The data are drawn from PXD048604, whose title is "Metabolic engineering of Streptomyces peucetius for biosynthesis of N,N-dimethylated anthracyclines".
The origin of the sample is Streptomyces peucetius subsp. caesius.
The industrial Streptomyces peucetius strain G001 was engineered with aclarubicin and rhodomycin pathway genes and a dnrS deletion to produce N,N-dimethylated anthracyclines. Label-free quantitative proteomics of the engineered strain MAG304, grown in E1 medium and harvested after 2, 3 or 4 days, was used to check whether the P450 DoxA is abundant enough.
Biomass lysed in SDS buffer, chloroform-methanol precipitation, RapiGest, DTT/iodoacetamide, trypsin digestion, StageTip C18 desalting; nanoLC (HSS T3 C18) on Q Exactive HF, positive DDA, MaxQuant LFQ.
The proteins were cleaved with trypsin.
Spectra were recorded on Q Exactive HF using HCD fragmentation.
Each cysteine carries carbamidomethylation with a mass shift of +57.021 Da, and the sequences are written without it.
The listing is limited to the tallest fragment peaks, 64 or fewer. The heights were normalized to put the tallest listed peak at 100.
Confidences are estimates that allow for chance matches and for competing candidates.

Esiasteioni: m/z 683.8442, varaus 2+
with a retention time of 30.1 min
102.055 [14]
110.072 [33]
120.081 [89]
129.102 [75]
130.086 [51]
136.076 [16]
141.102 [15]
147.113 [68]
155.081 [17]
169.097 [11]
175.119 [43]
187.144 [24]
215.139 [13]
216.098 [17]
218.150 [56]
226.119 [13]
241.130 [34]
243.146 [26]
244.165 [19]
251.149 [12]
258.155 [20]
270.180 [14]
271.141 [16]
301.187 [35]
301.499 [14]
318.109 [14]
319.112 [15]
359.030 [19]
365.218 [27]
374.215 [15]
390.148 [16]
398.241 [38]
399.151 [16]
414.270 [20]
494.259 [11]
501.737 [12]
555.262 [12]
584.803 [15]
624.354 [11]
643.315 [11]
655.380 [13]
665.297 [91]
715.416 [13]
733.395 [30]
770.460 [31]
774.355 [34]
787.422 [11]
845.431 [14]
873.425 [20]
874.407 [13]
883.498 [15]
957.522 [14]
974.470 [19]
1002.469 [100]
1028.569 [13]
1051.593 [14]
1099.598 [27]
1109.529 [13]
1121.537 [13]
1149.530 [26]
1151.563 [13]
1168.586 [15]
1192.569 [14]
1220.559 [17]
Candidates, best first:
1. TRPSGGSMVEFAK (prob. 0.99)
Formula: C58H95N17O19S | Monoisotopic mass: 1365.6711 Da | Intensity explained: 48% | Bonds covered: 7 of 12 | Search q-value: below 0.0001 | Measured neutral mass: 1365.674 Da
Explained peaks: 102.055: imm(E), 120.081: imm(F), 129.102: y1-H2O, 130.086: y1-NH3, 147.113: y1, 218.150: y2, 241.130: b2-NH3, 258.155: b2, 365.218: y3, 494.259: y4, 501.737: b10++, 555.262: y11++, 643.315: b7, 774.355: b8, 845.431: a9, 873.425: b9, 974.470: a10, 1002.469: b10, 1109.529: y11, 1121.537: a11, 1149.530: b11, 1192.569: a12, 1220.559: b12